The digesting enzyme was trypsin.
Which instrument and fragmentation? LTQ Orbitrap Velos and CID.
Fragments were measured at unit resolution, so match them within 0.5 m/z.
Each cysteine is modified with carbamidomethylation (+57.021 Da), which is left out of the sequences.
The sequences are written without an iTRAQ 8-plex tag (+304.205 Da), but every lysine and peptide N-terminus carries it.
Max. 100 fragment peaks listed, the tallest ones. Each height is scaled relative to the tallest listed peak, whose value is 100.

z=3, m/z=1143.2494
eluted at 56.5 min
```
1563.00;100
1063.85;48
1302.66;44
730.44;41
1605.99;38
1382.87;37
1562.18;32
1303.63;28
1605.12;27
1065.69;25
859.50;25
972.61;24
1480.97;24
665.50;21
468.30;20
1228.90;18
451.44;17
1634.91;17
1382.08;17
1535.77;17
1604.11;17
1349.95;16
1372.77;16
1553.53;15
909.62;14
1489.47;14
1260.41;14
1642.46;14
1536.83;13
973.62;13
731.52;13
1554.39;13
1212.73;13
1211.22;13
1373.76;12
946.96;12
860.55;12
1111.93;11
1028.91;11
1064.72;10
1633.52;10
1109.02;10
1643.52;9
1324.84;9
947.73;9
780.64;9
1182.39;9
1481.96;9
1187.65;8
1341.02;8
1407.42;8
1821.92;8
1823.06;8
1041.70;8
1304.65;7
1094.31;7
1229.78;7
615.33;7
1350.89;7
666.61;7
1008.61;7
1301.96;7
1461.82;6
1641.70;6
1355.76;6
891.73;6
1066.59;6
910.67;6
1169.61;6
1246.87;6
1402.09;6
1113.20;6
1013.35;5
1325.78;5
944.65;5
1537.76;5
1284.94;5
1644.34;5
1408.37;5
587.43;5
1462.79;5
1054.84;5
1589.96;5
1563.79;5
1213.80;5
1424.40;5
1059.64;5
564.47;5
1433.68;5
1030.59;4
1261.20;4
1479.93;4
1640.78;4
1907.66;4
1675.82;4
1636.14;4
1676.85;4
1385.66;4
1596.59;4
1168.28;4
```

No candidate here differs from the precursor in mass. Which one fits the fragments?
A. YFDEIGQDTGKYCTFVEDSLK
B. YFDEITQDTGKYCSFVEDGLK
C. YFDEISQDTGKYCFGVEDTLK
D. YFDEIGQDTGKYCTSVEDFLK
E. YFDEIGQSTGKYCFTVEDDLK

Which one? C, YFDEISQDTGKYCFGVEDTLK. Count the b and y ions that match: 15 for A, 14 for B, 33 for C, 18 for D and 15 for E.

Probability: 99%
Ion assignments:
451.44: y1
468.30: b1
564.47: y2
587.43: a2
615.33: b2
665.50: y3
666.61: y3 iso1
730.44: b3
731.52: b3 iso1
780.64: y4
859.50: b4
860.55: b4 iso1
909.62: y5
910.67: y5 iso1
946.96: b11^2
972.61: b5
973.62: b5 iso1
1008.61: y6
1013.35: y12^2
1028.91: b12^2
1059.64: b6
1063.85: y13^2
1065.69: y7
1066.59: y7 iso1
1109.02: b13^2
1169.61: b7-H2O
1182.39: b14^2
1187.65: b7
1212.73: y8
1213.80: y8 iso1
1228.90: y16^2
1260.41: b16^2
1302.66: b8
1303.63: b8 iso1
1324.84: b17^2
1349.95: y18^2
1355.76: y9-NH3
1372.77: y9
1373.76: y9 iso1
1382.08: b18^2
1385.66: b9-H2O
1407.42: y19^2
1480.97: y20^2
1489.47: b20^2
1535.77: y10
1536.83: y10 iso1